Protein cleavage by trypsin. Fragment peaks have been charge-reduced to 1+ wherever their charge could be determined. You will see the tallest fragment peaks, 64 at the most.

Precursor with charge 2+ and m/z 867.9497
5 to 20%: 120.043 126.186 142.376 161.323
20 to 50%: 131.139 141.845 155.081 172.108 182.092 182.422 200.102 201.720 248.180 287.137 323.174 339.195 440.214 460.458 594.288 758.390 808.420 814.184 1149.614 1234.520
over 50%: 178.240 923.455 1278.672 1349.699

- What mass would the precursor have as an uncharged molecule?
  Evaluating 2 × (m/z − 1.00728) gives 1733.885 Da.

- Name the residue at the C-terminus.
  Lysine, K.

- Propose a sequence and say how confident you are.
  #1 QASVAELLDTLADNFK [0.99]

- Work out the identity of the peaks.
  - 594.288: y5
- 808.420: y7 +TL
- 923.455: y8 +D
- 1149.614: y10 +LL
- 1278.672: y11 +E
- 1349.699: y12 +A
- 200.102: b2 +QA
- 287.137: b3 +S
- 182.092: b2-H2O
- 440.214: b5-NH3
- 172.108: a2